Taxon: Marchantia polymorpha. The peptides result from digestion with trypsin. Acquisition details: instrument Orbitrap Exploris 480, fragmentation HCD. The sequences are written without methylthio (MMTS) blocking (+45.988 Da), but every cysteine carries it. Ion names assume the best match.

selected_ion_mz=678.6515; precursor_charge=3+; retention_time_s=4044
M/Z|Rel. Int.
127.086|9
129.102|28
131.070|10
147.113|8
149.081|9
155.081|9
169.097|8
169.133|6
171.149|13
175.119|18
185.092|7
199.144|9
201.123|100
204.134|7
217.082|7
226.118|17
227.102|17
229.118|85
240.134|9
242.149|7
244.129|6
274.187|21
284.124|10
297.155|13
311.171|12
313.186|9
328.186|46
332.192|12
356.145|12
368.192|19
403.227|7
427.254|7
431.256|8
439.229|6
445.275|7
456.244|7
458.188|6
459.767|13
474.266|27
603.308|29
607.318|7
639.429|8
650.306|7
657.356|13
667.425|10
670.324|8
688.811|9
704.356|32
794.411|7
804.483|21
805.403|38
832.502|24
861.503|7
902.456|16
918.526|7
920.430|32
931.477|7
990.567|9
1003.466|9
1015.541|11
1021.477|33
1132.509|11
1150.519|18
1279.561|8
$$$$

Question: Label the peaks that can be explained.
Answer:
- y1 +R, 175.119
- y2 +V, 274.187
- y3 +E, 403.227
- y4 +A, 474.266
- y5 +E, 603.308
- y6 +T, 704.356
- y7 +T, 805.403
- y8 +D, 920.430
- y9 +T, 1021.477
- y10 +E, 1150.519
- y11 +E, 1279.561
- y12++ +P, 688.811
- b2 +DI, 229.118
- b3 +V, 328.186
- b4 +V, 427.254
- y9-H2O, 1003.466
- y10-H2O, 1132.509
- a2, 201.123
- int GP-CO, 127.086
- int GP, 155.081
- int VV-CO, 171.149
- int VV, 199.144
- int TD, 217.082
- int PE, 227.102
- int GPE, 284.124
- int PEE, 356.145

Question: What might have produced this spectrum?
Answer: DIVVSSGPEETDTTEAEVR - 0.99

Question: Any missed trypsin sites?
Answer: No, none.

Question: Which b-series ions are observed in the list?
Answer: b2, b3 and b4.

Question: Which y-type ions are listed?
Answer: y1, y2, y3, y4, y5, y6, y7, y8, y9, y10, y11 and y12.